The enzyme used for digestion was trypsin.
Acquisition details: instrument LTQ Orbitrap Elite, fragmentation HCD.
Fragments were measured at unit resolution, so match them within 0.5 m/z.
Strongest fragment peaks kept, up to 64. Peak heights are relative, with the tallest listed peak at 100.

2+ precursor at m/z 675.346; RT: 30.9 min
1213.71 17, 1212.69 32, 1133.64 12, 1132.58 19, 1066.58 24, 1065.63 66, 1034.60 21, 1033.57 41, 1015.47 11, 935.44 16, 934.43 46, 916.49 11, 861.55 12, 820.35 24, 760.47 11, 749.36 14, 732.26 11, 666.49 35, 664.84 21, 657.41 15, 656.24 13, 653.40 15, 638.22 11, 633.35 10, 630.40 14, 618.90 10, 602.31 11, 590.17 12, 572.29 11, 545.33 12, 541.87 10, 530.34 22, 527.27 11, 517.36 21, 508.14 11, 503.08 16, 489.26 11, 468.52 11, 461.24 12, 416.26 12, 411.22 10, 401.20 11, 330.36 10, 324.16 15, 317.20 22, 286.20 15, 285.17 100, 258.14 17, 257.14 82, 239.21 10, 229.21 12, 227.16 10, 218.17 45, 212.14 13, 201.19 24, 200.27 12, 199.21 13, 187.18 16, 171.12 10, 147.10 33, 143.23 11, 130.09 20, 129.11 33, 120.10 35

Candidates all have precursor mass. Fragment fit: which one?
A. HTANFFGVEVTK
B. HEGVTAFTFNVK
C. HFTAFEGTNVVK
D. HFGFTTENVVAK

D
Ion types: b and y; matched: 4 for A, 5 for B, 6 for C and 19 for D.

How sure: 0.99
Assignments: 120.10 = Imm-F | 129.11 = y1-18 | 147.10 = y1 | 201.19 = y2-17 | 218.17 = y2 | 257.14 = a2 | 285.17 = b2 | 317.20 = y3 | 324.16 = b3-18 | 330.36 = y6^2 | 416.26 = y4 | 461.24 = a4 | 489.26 = b4 | 530.34 = y5 | 572.29 = b5-18 | 590.17 = b5 | 666.49 = prec-18^2 | 760.47 = y7 | 820.35 = b7 | 861.55 = y8 | 916.49 = b8-18 | 934.43 = b8 | 935.44 = b8+i | 1015.47 = b9-18 | 1033.57 = b9 | 1034.60 = b9+i | 1065.63 = y10 | 1066.58 = y10+i | 1132.58 = b10 | 1133.64 = b10+i | 1212.69 = y11 | 1213.71 = y11+i